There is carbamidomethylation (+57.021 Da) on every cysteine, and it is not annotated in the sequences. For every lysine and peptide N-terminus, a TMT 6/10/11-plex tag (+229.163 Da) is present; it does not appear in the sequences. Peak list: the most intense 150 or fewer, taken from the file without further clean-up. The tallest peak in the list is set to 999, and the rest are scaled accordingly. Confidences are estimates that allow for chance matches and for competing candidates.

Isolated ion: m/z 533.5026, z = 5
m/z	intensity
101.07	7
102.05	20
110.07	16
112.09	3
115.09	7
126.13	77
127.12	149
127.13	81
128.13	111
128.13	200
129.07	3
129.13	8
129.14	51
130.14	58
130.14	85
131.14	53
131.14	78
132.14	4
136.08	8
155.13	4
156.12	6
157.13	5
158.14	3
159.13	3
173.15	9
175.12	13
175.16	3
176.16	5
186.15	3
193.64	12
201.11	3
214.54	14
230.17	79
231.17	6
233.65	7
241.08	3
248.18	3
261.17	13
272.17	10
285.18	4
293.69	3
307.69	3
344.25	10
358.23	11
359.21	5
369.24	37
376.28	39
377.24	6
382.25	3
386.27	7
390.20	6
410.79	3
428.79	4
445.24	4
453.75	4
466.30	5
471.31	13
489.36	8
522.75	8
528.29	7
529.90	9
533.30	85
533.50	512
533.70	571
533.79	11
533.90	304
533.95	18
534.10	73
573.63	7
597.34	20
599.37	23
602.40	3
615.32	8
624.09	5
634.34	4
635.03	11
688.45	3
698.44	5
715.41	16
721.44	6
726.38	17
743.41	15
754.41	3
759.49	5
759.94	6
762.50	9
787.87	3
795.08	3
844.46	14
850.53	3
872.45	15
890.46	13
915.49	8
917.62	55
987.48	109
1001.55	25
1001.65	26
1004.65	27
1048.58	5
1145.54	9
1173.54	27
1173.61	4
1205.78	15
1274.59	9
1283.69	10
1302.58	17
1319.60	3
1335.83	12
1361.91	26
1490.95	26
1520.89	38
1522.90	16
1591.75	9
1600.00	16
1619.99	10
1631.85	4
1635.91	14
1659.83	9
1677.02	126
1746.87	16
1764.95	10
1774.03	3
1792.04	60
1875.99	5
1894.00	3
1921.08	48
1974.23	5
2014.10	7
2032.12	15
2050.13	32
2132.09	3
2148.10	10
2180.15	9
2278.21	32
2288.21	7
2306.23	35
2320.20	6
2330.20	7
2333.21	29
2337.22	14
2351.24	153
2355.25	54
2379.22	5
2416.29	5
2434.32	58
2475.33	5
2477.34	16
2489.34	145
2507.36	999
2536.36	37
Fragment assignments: 102.05 (immonium E), 112.09 (immonium R-NH3), 126.13 (reporter ion), 127.12 (reporter ion), 127.13 (reporter ion), 128.13 (reporter ion), 128.13 (reporter ion), 129.13 (reporter ion), 129.14 (reporter ion), 130.14 (reporter ion), 130.14 (reporter ion), 131.14 (reporter ion), 131.14 (reporter ion), 132.14 (reporter ion isotope), 193.64 (b1 2+), 230.17 (tag ion), 231.17 (tag ion isotope), 233.65 (b2-NH3 2+), 307.69 (b3 2+), 376.28 (y1), 386.27 (b1), 410.79 (y3 2+), 466.30 (b2-NH3), 522.75 (b7 2+), 529.90 (precursor-H2O 5+), 533.50 (precursor 5+), 533.70 (precursor 5+ isotope), 533.90 (precursor 5+ 2nd isotope), 534.10 (precursor 5+ 3rd isotope), 597.34 (b3-NH3), 615.32 (b12 3+), 715.41 (a4), 726.38 (b4-NH3), 743.41 (b4), 844.46 (a5), 872.45 (b5), 917.62 (y4), 987.48 (b6), 1004.65 (y5), 1145.54 (a8), 1173.54 (b8), 1274.59 (a9), 1302.58 (b9), 1361.91 (y6), 1490.95 (y7), 1619.99 (y8), 1631.85 (a10), 1659.83 (b10), 1677.02 (y9), 1746.87 (b11), 1774.03 (y10-H2O), 1792.04 (y10), 1921.08 (y11), 2032.12 (y12-H2O), 2050.13 (y12), 2278.21 (y14), 2288.21 (b14)
Proposed sequence: RPMEEDGEEKSPSKK
How sure: 99%
Molecular formula: C103[13C]16H199N25[15N]4O36S
Calculated mass: 2662.4771 Da
Error: -0.2 ppm
Intensity explained: 59%
Cleavages seen: 12 of 14
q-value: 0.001
Organism: Homo sapiens
Precursor neutral mass: 2662.477 Da

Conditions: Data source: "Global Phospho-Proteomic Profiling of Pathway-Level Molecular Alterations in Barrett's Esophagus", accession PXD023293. Sample origin: Homo sapiens. Digested with trypsin. Data were collected on Q Exactive HF-X. Where isotope peaks gave a fragment's charge, it was converted to its singly charged m/z.